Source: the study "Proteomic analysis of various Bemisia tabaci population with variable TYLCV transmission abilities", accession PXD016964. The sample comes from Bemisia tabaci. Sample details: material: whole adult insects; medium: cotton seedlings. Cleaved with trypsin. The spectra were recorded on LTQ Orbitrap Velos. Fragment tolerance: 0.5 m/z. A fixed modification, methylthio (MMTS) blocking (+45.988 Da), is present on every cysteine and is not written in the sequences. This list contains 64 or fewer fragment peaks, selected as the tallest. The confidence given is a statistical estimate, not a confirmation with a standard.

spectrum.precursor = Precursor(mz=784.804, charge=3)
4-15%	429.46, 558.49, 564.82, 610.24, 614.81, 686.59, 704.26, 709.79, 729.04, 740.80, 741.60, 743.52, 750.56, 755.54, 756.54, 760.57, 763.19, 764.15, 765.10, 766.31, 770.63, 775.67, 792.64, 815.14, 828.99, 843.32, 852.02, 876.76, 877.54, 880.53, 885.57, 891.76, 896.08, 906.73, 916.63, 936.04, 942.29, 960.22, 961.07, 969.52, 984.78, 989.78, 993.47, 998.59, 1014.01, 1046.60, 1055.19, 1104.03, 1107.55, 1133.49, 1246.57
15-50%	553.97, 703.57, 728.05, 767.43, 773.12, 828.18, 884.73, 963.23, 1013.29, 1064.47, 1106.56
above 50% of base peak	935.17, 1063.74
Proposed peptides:
1) LLTGVTIAEGGVLPNIQAILLPK with a sodium ion in place of a proton (+21.982 Da) (unlocalised) (confidence 40%)
Observed mass: 2351.390 Da
What each peak is:
y10++ 553.97
b12-H2O++ 558.49
y11++ 610.24
b13-H2O++ 614.81
y15++ 792.64
y16++ 828.18
y17++ 884.73
y18++ 935.17
b19++ 942.29
y19++ 984.78
b20++ 998.59
y20++ 1013.29
y21++ 1063.74
y10 1106.56
y10 13C 1107.55
b12 1133.49
b13 1246.57